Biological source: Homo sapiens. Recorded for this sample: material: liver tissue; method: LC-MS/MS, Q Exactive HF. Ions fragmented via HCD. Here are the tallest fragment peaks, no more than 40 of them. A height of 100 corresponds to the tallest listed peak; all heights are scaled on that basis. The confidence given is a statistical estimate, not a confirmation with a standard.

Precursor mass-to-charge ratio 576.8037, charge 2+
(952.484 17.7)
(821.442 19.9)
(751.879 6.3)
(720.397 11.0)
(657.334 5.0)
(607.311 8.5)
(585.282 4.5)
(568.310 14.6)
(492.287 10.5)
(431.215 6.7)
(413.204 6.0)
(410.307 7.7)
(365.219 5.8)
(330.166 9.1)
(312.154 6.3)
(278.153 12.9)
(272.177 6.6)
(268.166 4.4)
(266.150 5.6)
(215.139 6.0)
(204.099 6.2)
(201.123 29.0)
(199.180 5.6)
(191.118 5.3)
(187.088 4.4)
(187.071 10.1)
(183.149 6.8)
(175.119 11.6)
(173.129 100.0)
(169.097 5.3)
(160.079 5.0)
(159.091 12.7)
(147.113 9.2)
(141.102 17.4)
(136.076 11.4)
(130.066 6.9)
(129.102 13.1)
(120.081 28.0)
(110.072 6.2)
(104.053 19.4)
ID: SLMTLDTIMK (0.99)
PTMs: none; Elemental formula: C49H89N11O16S2; Mass error: -0.1 ppm; Intensity explained: 57%; Backbone bonds with an ion: 7 of 9; Measured neutral mass: 1151.593 Da; Order not fixed by the main ion series: S1-L2, T7-I8
Marked peaks:
m/z 104.053: immonium M
m/z 129.102: y1-H2O
m/z 147.113: y1
m/z 173.129: a2
m/z 201.123: b2
m/z 215.139: internal TL
m/z 278.153: y2
m/z 312.154: internal TLD-H2O
m/z 330.166: internal TLD
m/z 431.215: internal TLDT
m/z 492.287: y4
m/z 607.311: y5
m/z 720.397: y6
m/z 821.442: y7
m/z 952.484: y8